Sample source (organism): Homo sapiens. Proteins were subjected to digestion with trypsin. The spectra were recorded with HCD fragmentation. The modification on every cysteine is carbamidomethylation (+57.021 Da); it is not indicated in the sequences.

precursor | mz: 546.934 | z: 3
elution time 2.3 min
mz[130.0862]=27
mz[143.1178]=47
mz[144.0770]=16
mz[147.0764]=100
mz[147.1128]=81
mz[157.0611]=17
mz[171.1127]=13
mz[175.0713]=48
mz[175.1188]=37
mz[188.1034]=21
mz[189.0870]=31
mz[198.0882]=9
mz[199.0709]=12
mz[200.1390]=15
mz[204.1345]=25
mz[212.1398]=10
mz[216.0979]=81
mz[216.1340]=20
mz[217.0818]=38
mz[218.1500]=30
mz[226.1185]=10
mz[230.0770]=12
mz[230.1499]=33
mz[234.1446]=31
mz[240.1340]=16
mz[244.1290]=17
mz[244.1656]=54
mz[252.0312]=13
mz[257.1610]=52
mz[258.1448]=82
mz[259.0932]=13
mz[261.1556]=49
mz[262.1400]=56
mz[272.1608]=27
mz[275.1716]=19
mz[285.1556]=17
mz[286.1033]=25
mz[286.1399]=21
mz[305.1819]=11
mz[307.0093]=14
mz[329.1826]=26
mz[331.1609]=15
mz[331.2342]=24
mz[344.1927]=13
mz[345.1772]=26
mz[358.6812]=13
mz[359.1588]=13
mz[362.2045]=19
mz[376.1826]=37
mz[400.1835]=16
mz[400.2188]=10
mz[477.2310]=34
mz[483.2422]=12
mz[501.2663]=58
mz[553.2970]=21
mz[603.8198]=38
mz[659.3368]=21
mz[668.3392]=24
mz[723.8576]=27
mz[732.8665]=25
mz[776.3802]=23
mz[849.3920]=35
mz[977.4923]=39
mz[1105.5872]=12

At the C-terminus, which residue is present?
Lysine, written K.

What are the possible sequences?
SSEETKKDEKDQSK 99%

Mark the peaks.
a2 147.08
y1 147.11
KKDE internal 501.27
b2 175.07
y8 977.49
y10(2+) 603.82
y7 849.39
y4 477.23
y2 234.14
y1-NH3 130.09
y12-H2O(2+) 723.86
y3-NH3 345.18
b3-H2O 286.10
y12(2+) 732.87
y11(2+) 668.34
y13(2+) 776.38
y9(2+) 553.30
y11-H2O(2+) 659.34
y2-H2O 216.13
y3 362.20
b2-H2O 157.06
y3-H2O 344.19
y6-H2O(2+) 358.68
y9 1105.59

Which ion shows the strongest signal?
m/z 147.0764, ion a2, the first 2 residues (SS), charge 1+, minus CO.